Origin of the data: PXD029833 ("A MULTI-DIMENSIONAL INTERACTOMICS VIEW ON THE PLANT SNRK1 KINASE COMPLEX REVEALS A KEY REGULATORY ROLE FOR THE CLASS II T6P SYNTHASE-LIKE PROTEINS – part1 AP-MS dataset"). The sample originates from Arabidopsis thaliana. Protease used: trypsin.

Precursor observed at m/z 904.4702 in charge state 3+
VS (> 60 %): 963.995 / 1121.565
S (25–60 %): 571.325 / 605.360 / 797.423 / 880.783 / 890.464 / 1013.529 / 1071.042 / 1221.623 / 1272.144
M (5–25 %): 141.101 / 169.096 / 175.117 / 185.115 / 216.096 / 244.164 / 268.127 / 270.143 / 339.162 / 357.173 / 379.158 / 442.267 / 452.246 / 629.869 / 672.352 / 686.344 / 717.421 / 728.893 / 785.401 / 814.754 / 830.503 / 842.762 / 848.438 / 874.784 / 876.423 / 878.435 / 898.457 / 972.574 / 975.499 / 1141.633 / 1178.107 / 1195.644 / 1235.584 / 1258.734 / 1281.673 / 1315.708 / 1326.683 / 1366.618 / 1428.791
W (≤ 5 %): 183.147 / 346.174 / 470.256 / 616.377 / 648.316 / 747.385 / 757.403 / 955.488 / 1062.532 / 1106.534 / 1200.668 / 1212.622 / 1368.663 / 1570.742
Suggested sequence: APTSLTDVFWHISDLSVRPVMPSR (prob. 99%)
Precursor mass error: -0.5 ppm; Share of listed intensity explained: 68%; Cleavages seen: 13 of 23; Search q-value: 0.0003; Precursor neutral mass: 2710.389 Da; Residues the ladder does not order: D7-V8, S13-D14, L15-S23
Annotation: 141.101 is a2+, 169.096 is b2+, 175.117 is y1+, 270.143 is b3+, 339.162 is b4-H2O+, 357.173 is b4+, 452.246 is b5-H2O+, 470.256 is b5+, 571.325 is y10++, 672.352 is y12++, 728.893 is y13++, 757.403 is a8+, 785.401 is b8+, 797.423 is y14++, 814.754 is y21+++, 848.438 is y22+++, 880.783 is y23+++, 890.464 is y15++, 898.457 is p-H2O+++, 955.488 is y16-NH3++, 963.995 is y16++, 1062.532 is y18-NH3++, 1071.042 is y18++, 1121.565 is y19++, 1141.633 is y10+, 1178.107 is y20++, 1212.622 is y21-H2O++, 1221.623 is y21++, 1272.144 is y22++, 1326.683 is y12-NH3+, 1570.742 is b14+